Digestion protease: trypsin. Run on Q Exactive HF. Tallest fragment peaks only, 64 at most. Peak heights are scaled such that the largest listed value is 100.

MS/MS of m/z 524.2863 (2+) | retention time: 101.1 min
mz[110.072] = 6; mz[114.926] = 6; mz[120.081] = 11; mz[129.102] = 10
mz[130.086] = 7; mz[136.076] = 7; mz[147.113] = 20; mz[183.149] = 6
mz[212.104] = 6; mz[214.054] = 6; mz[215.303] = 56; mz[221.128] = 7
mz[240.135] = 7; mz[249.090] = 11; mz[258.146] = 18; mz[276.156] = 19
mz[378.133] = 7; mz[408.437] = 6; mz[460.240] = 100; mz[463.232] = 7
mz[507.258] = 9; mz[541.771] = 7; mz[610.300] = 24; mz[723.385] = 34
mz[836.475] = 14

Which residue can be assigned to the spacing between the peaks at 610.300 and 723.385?
Delta = 113.085; match: leucine or isoleucine (L/I) (residue mass 113.084).

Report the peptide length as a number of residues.
9 residues.

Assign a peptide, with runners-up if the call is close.
NPLIFC[Carbamidomethyl]GVK
Probability: 99%
Competing matches: none

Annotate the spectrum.
120.081 [F immonium], 129.102 [y(1)-H2O], 130.086 [y(1)-NH3], 147.113 [y(1)], 212.104 [b(2)], 463.232 [y(4)], 610.300 [y(5)], 723.385 [y(6)], 836.475 [y(7)]

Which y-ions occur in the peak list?
y1, y4, y5, y6 and y7.

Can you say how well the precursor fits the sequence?
Since the calculated m/z is 524.2864, the error works out to -0.2 ppm.